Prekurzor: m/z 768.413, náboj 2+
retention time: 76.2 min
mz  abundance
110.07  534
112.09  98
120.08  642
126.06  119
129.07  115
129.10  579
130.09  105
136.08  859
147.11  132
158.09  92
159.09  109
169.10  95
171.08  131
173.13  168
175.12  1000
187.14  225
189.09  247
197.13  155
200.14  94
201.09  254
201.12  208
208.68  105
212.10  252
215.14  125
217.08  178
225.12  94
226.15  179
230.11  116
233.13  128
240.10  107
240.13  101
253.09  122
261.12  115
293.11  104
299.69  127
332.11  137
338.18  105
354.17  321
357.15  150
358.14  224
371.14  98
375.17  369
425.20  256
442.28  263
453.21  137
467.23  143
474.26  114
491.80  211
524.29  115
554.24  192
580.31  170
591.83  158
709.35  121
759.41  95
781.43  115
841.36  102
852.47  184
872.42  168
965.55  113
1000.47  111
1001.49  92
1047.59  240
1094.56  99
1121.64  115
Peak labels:
m/z 175.12: y1 +R
m/z 442.28: y4 +PGL
m/z 491.80: y9^2
m/z 591.83: y11^2 +AE
m/z 225.12: b2 +[-17.0265]-QL
m/z 354.17: b3 +E
m/z 425.20: b4 +A
m/z 554.24: b5 +E
m/z 1094.56: b10
m/z 158.09: y1-NH3
m/z 781.43: y7-NH3
m/z 852.47: y8-NH3
m/z 965.55: y9-NH3
m/z 197.13: a2
m/z 759.41: p-H2O^2
m/z 112.09: R-NH3 immonium
Call: [-17.0265]-QLEAELAAERPGLR
ID confidence: good
Modifications: cyclisation to pyroglutamate on the N-terminus; Elemental formula: C66H110N20O22; Bond coverage: 6 of 13; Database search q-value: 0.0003; Protein: Sepiapterin reductase (SPR, A0ABI7XKL8); Location: 55-68; Species: Felis catus; Precursor neutral mass: 1534.811 Da

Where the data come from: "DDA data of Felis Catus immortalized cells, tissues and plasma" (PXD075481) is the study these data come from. The biological material was derived from Felis catus. Sample details: material: brain tissue; health: healthy. The proteins had been digested by trypsin. Instrument = Q Exactive HF; fragmentation = HCD.